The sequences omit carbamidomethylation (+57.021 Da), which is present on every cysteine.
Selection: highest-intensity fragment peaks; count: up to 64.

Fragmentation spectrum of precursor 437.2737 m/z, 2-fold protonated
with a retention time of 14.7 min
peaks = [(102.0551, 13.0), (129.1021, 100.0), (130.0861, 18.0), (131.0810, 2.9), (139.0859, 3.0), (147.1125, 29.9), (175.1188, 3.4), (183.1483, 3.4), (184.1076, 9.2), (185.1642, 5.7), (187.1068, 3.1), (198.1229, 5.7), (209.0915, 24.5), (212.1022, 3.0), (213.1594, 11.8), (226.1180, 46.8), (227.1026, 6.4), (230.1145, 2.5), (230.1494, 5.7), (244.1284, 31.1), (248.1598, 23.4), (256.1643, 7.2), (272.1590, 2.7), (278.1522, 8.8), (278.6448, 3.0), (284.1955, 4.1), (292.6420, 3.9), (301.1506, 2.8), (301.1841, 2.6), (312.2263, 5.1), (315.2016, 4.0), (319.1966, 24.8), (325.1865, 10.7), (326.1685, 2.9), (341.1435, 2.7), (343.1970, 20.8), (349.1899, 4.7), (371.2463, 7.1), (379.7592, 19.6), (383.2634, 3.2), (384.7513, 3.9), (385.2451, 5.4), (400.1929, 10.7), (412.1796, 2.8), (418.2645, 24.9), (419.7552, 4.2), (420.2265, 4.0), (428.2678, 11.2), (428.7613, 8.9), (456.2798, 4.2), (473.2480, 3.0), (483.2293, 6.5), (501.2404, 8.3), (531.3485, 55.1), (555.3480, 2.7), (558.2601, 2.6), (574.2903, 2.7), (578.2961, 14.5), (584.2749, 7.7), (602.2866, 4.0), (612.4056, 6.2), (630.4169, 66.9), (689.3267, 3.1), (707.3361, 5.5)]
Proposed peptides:
#1 DKVIVATK (99%)
Mods: none; Chemical formula: C39H72N10O12; Monoisotopic mass: 872.5331 Da; Mass error: -0.3 ppm; Matched intensity: 75%; Bonds covered: 7 of 7; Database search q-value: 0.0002; Neutral mass: 872.533 Da; Residues the ladder does not order: none
Assignments: y1-H2O+ (129.1021), y6+ (630.4169), y5+ (531.3485), b2-H2O+ (226.1180), b2+ (244.1284), y1+ (147.1125), y4+ (418.2645), y3+ (319.1966), y2+ (248.1598), b3+ (343.1970), y7++ (379.7592), y1-NH3+ (130.0861), internal VI (213.1594), precursor-H2O++ (428.2678), b3-H2O+ (325.1865), precursor-NH3++ (428.7613), y7-NH3++ (371.2463), b2-NH3+ (227.1026), y6-H2O+ (612.4056), internal VI-CO (185.1642), y2-H2O+ (230.1494), internal IVAT (385.2451), internal VIV (312.2263), b4+ (456.2798), internal IVA (284.1955), a3+ (315.2016), internal VIVA (383.2634), b3-NH3+ (326.1685), internal VAT (272.1590), b5+ (555.3480), y3-H2O+ (301.1841)

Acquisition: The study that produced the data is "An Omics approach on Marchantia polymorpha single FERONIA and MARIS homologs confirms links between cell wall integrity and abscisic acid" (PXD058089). Sample organism: Marchantia polymorpha. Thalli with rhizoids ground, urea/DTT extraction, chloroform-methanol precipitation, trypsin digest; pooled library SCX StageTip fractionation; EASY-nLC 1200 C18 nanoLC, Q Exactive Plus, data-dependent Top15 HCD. Sample details: run type: fraction series; material: thallus with rhizoids; pooled conditions: Tak-1, Tak-2, Mpfer-1, Mpmri-1; extract: strong cation exchange fractionation; fraction: SCX fraction 6. Proteins were digested with trypsin. Tandem mass spectra were obtained on Q Exactive Plus by means of HCD fragmentation.